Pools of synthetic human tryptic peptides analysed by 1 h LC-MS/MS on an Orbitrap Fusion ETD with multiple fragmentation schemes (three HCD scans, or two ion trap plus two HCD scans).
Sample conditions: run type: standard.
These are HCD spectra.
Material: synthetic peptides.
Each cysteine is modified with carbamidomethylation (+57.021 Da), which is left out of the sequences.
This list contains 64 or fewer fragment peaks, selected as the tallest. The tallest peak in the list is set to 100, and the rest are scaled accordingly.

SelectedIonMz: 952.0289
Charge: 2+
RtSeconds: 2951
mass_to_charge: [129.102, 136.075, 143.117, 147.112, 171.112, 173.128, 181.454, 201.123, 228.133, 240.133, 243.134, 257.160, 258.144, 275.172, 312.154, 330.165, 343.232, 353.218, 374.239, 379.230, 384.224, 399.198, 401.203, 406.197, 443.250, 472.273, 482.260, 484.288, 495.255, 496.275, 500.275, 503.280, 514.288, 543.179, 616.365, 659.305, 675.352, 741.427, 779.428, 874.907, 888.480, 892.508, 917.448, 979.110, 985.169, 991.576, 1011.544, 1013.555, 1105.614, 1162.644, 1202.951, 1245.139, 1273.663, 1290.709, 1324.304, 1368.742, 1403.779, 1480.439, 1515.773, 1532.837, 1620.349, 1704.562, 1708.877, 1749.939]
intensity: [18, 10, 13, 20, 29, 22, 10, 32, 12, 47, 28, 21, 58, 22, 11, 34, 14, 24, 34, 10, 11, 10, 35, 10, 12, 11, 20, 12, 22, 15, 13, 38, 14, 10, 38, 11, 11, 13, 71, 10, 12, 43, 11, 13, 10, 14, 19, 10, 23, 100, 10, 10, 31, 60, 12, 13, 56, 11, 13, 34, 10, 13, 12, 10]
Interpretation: VASLELQGNVIYLEVQK
Est. probability: 0.99
Modified residues: none
Monoisotopic mass: 1902.0462 Da
Share of listed intensity explained: 77%
Backbone bonds with an ion: 15 of 16
Neutral mass: 1902.043 Da
Explained peaks: 147.112 (y1), 275.172 (y2), 374.239 (y3), 503.280 (y4), 616.365 (y5), 779.428 (y6), 892.508 (y7), 991.576 (y8), 1105.614 (y9), 1162.644 (y10), 1290.709 (y11), 1403.779 (y12), 1532.837 (y13), 171.112 (b2), 258.144 (b3), 500.275 (b5), 1011.544 (b10), 129.102 (y1-H2O), 257.160 (y2-H2O), 1273.663 (y11-NH3), 240.133 (b3-H2O), 353.218 (b4-H2O), 482.260 (b5-H2O), 143.117 (a2), 472.273 (a5), 173.128 (int(SL-CO)), 201.123 (int(SL)), 228.133 (int(VQ)), 243.134 (int(LE)), 312.154 (int(SLE-H2O)), 330.165 (int(SLE)), 384.224 (int(GNVI)), 399.198 (int(QGNV)), 401.203 (int(ASLE)), 406.197 (int(YLE)), 443.250 (int(SLEL)), 136.075 (imm(Y))